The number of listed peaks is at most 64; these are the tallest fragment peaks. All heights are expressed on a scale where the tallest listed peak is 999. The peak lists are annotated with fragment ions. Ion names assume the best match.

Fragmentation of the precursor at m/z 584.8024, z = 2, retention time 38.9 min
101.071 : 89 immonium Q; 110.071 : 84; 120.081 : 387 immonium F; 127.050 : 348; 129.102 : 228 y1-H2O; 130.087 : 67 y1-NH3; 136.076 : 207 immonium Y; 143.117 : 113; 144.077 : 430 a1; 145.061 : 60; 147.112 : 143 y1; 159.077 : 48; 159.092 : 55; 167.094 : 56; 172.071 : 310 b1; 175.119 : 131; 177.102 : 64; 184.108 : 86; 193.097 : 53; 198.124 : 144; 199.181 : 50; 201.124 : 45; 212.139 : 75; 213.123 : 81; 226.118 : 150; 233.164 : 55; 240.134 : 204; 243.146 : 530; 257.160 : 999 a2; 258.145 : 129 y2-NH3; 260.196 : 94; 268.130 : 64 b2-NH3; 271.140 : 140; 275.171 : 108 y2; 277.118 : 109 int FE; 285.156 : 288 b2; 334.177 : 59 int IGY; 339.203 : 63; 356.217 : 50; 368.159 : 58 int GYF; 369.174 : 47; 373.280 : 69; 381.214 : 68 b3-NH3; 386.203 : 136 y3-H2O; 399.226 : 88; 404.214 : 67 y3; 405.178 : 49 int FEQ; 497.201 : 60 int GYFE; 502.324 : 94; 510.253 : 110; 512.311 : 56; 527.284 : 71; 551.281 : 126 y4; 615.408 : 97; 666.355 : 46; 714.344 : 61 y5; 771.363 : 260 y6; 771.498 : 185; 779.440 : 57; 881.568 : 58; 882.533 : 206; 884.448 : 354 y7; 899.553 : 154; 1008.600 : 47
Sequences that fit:
- (cam)-NIIGYFEQK | 85%
- something else | 15%
Formula: C54H81N13O16
Error: -1.9 ppm
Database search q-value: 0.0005
Source protein: Endoplasmic reticulum resident protein 44 (ERP44, A0A9L0SY49)
Organism: Equus caballus

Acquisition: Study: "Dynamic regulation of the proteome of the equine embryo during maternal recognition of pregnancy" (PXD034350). The biological material was derived from Equus caballus. Recorded for this sample: material: embryo (conceptus). The digesting enzyme was trypsin. Note that the data were acquired on Q Exactive HF with HCD fragmentation.